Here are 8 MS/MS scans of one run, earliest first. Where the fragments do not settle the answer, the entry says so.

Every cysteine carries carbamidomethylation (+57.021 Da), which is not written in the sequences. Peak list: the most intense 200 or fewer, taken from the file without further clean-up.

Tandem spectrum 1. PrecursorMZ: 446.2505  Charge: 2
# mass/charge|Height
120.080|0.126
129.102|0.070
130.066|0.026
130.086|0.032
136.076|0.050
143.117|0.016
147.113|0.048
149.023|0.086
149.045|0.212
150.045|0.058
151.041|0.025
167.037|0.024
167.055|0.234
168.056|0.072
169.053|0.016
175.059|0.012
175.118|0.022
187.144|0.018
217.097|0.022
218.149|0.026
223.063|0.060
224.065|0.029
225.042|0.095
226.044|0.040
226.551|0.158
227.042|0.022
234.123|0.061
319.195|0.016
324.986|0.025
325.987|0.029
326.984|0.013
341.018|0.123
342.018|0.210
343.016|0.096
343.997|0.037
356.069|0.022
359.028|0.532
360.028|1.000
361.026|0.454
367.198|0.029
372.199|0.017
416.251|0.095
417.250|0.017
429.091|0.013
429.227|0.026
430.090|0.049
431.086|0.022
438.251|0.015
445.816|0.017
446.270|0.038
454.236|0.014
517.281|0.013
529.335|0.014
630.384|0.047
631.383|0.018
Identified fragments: 147.11 = y(1) | 218.15 = y(2) | 319.20 = y(3) | 416.25 = y(4) | 529.34 = y(5) | 630.38 = y(6) | 129.10 = y(1)-H2O | 130.09 = y(1)-NH3 | 234.12 = a(2) | 120.08 = imm(F) | 417.25 = y(4) 13C | 631.38 = y(6) 13C
Match: NFTLPTAK
ID confidence: 0.90
Other possibilities: none close
Modified residues: none

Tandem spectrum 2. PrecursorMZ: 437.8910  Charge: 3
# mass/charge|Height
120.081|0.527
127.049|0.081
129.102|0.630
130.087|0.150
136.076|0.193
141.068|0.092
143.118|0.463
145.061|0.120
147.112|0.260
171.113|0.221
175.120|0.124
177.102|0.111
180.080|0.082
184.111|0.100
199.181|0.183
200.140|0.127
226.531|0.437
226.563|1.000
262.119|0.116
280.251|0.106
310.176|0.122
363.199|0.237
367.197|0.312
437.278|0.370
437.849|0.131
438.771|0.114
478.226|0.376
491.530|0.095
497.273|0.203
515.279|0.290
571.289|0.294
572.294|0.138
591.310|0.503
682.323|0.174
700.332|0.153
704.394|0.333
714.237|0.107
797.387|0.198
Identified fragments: 147.11 = y(1) | 310.18 = y(2) | 367.20 = y(3) | 571.29 = y(5) | 700.33 = y(6) | 797.39 = y(7) | 515.28 = b(5) | 129.10 = y(1)-H2O | 130.09 = y(1)-NH3 | 682.32 = y(6)-H2O | 497.27 = b(5)-H2O | 145.06 = a(2) | 262.12 = int. GFG | 120.08 = imm(F) | 136.08 = imm(Y) | 572.29 = y(5) 13C
Match: DGTKLPEGFGYK
ID confidence: 0.99
Other possibilities: none close
Modified residues: none
Probable second peptide in the scan: GLLLDTSR (2+, m/z 437.75): 171.11 = b(2) | 175.12 = y(1) | 363.20 = y(3) | 478.23 = y(4) | 591.31 = y(5) | 704.39 = y(6)

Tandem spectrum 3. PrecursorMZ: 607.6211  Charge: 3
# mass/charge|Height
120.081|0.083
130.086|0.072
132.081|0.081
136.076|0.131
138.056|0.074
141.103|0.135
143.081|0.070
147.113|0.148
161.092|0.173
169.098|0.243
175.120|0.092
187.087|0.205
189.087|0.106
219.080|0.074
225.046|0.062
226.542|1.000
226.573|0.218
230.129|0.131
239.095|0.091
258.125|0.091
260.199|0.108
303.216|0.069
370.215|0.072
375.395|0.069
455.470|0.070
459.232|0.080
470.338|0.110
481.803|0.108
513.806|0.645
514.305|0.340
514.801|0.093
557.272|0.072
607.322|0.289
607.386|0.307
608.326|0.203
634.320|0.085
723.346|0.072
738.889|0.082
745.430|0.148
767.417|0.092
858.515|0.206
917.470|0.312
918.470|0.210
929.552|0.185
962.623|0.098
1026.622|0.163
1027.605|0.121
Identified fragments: 175.12 = y(1) | 303.22 = y(2) | 634.32 = y(5) | 917.47 = y(8) | 459.23 = y(8) 2+ | 258.13 = b(2) | 230.13 = a(2) | 918.47 = y(8) 13C
Match: AWAEAM[Oxidation]LDPSVSDEKR
ID confidence: 0.90
Other possibilities: none close
Modified residues: oxidation on M6
Probable second peptide in the scan: STPALM[Oxidation]QPIIK (2+, m/z 607.84): 147.11 = y(1) | 189.09 = b(2) | 260.20 = y(2) | 470.34 = y(4) | 745.43 = y(6) | 858.52 = y(7) | 929.55 = y(8)

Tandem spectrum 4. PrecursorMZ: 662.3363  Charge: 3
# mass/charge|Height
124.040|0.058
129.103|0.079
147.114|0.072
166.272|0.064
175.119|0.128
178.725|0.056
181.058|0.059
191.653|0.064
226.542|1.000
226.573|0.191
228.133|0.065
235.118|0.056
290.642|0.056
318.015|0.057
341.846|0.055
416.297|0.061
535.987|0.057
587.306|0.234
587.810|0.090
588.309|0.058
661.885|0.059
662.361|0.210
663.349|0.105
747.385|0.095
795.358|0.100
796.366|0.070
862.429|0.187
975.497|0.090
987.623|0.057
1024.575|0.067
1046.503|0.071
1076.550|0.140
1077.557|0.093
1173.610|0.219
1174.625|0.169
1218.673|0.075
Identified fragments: 175.12 = y(1) | 416.30 = y(3) | 747.39 = y(6) | 862.43 = y(7) | 975.50 = y(8) | 1076.55 = y(9) | 1173.61 = y(10) | 587.31 = y(10) 2+ | 795.36 = b(7)-NH3 | 587.81 = y(10) 2+ 13C | 588.31 = y(10) 2+ 13C2 | 796.37 = b(7)-NH3 13C | 1077.56 = y(9) 13C
Match: QNDNLNLPTLDSEDIKR
ID confidence: 0.90
Other possibilities: none close
Modified residues: none

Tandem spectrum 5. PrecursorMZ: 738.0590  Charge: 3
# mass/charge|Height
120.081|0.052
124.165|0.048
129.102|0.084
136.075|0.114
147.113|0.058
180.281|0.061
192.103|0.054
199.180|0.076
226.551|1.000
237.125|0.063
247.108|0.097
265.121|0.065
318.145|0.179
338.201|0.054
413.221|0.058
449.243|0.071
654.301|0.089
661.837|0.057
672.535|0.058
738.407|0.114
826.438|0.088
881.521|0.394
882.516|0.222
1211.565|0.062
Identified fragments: 147.11 = y(1) | 881.52 = y(8) | 265.12 = b(2) | 449.24 = b(4) | 129.10 = y(1)-H2O | 247.11 = b(2)-H2O | 318.15 = b(3)-H2O | 237.13 = a(2) | 136.08 = imm(Y)
Match: YTALLLSENNPDPRPLEAAK
ID confidence: 0.60
Other possibilities: none close

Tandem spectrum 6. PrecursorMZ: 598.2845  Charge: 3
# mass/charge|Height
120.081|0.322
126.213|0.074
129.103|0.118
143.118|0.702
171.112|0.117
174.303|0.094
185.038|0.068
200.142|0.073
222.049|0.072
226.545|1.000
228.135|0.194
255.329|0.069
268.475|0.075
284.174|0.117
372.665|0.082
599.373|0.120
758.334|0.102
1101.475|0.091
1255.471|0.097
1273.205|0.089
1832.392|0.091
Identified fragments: 284.17 = y(2) | 758.33 = y(6) | 1101.48 = y(9) | 171.11 = b(2) | 228.14 = b(3) | 129.10 = y(1)-H2O | 143.12 = a(2) | 200.14 = a(3) | 120.08 = imm(F)
Match: GIGGLFFDDLSEEEHK
ID confidence: 0.90
Other possibilities: none close
Modified residues: none

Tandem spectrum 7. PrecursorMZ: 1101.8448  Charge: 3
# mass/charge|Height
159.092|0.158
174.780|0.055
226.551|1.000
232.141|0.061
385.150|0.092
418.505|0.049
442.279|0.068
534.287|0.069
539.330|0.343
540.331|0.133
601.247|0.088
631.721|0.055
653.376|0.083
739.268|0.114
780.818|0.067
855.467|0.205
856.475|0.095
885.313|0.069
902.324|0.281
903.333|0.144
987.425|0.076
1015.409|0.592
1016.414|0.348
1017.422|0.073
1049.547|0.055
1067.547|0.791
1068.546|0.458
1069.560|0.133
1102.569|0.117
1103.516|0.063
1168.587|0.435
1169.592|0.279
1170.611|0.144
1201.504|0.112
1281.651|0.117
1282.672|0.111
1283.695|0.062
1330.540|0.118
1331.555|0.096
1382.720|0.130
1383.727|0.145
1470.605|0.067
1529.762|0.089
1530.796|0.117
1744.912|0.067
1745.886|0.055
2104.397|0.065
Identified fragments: 232.14 = y(2) | 442.28 = y(4) | 539.33 = y(5) | 653.38 = y(6) | 855.47 = y(8) | 1067.55 = y(10) | 534.29 = y(10) 2+ | 1168.59 = y(11) | 1382.72 = y(13) | 1744.91 = y(17) | 739.27 = b(6) | 902.32 = b(7) | 1015.41 = b(8) | 1201.50 = b(9) | 601.25 = b(9) 2+ | 1330.54 = b(10) | 1049.55 = y(10)-H2O | 885.31 = b(7)-NH3 | 1470.61 = b(12)-H2O | 987.43 = a(8) | 159.09 = imm(W) | 540.33 = y(5) 13C | 856.48 = y(8) 13C | 903.33 = b(7) 13C | 1016.41 = b(8) 13C | 1017.42 = b(8) 13C2 | 1068.55 = y(10) 13C | 1169.59 = y(11) 13C | 1383.73 = y(13) 13C
Match: HNDDEQYIWESAAGGTFTITPDTTNPPLGR
ID confidence: 0.90
Other possibilities: none close
Modified residues: none

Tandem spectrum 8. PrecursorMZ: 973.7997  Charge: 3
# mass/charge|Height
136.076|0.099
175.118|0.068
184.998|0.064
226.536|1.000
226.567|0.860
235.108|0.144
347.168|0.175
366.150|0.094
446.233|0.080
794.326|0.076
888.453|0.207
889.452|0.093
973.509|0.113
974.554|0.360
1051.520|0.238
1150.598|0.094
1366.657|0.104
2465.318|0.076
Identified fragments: 175.12 = y(1) | 347.17 = y(3) | 446.23 = y(4) | 888.45 = y(8) | 1051.52 = y(9) | 1150.60 = y(10) | 1366.66 = y(12) | 235.11 = b(2) | 366.15 = b(3) | 136.08 = imm(Y) | 889.45 = y(8) 13C
Match: YAMIFEGVNDIGTAATDVYSQQVVGDR
ID confidence: 0.90
Other possibilities: none close
Modified residues: none

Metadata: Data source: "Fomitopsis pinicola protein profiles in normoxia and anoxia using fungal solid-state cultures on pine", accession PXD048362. Species sampled: Fomitopsis pinicola. Digestion protease: trypsin. The instrument in this experiment was Orbitrap Exploris 480.